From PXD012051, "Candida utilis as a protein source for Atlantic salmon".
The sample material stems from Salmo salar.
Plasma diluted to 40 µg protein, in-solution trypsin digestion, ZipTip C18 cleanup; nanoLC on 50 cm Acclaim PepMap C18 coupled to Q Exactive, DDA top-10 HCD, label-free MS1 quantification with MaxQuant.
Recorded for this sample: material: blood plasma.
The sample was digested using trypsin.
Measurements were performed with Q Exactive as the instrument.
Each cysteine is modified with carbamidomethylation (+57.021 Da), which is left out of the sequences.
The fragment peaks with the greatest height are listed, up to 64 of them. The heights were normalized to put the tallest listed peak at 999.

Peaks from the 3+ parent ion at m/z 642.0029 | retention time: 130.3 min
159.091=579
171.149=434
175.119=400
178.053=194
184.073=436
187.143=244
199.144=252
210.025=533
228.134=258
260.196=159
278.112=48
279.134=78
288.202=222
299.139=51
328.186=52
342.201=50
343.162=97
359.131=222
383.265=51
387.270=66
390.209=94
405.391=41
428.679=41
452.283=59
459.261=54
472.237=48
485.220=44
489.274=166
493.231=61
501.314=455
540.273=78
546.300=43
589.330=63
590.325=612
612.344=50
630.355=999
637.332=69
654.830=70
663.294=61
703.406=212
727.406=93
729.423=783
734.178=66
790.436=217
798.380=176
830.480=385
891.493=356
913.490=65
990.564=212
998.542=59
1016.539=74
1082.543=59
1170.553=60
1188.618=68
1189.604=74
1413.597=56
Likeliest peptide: VVLNYFGDWTVENVLR
Confidence: very strong, 99%
Formula: C90H134N22O25
Mass error: -1.1 ppm
Stretches of unproven order: L3-Y5, F6-D8
Annotation: imm. W = 159.091 | a2+ = 171.149 | y1+ = 175.119 | b2+ = 199.144 | int LN = 228.134 | int NY = 278.112 | y2+ = 288.202 | int VEN = 343.162 | int GDW = 359.131 | y3+ = 387.270 | y4+ = 501.314 | b5+ = 589.330 | y5-H2O+ = 612.344 | y5+ = 630.355 | y6+ = 729.423 | y13-NH3++ = 798.380 | y7+ = 830.480 | y8-H2O+ = 998.542 | y8+ = 1016.539